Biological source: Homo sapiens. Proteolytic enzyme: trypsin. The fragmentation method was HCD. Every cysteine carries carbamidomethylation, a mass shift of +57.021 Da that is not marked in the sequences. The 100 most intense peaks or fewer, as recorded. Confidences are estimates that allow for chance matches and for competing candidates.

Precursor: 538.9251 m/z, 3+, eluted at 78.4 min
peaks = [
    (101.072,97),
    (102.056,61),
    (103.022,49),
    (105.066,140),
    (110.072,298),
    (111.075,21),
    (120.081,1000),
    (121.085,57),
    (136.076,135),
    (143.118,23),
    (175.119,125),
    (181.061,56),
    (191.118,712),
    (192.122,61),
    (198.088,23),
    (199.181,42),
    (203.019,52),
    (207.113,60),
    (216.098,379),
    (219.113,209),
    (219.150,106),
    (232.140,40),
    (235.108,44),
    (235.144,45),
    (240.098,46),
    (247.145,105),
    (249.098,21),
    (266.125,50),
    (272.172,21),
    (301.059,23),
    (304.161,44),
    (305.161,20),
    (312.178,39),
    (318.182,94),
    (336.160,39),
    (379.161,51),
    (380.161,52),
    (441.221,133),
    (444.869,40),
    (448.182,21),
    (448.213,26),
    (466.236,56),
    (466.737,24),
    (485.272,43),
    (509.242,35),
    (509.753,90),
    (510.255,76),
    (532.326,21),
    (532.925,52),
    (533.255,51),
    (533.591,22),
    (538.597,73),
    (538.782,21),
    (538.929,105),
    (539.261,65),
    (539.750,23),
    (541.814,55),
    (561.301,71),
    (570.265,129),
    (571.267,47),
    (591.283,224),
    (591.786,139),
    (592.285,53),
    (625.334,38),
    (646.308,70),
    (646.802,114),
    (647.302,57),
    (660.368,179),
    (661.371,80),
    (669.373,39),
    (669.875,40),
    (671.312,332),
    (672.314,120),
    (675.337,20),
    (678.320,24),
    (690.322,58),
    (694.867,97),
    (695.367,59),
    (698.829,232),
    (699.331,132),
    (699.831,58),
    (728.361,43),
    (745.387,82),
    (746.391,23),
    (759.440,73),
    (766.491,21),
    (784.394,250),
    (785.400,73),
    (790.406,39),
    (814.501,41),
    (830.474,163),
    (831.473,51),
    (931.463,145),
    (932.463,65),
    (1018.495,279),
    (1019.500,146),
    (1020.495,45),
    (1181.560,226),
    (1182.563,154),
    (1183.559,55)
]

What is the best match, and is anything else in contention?
1) AFSQYSFLTEHER | secure

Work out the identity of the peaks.
y1	175.119
y2	304.161
y3	441.221
y4	570.265
y5	671.312
y5(2+)	336.160
y6	784.394
y7	931.463
y7(2+)	466.236
y8	1018.495
y8(2+)	509.753
y9	1181.560
y9(2+)	591.283
y11(2+)	698.829
b2	219.113
y10-H2O(2+)	646.308
y10-NH3(2+)	646.802
y11-NH3(2+)	690.322
a2	191.118
precursor-H2O(3+)	532.925
internal SQ-H2O	198.088
internal FS-CO	207.113
internal SQ	216.098
internal FS	235.108
internal SQY	379.161
imm. Q	101.072
imm. E	102.056
imm. H	110.072
imm. F	120.081
imm. Y	136.076
imm. H iso1	111.075
imm. F iso1	121.085
a2 iso1	192.122
y2 iso1	305.161
y7(2+) iso1	466.737
y8(2+) iso1	510.255
precursor-H2O(3+) iso1	533.255
precursor-H2O(3+) iso2	533.591
y4 iso1	571.267
y9(2+) iso1	591.786
y9(2+) iso2	592.285
y10-NH3(2+) iso1	647.302
y5 iso1	672.314
y11(2+) iso1	699.331
y11(2+) iso2	699.831
y6 iso1	785.400
y7 iso1	932.463
y8 iso1	1019.500
y8 iso2	1020.495
y9 iso1	1182.563
y9 iso2	1183.559

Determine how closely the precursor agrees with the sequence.
The error is +3.7 ppm relative to the theoretical m/z of 538.9231.

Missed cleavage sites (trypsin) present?
It has none.

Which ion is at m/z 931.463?
Peak at m/z 931.463, assigned y7: the last 7 residues (FLTEHER), charge 1+.

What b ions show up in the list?
b2.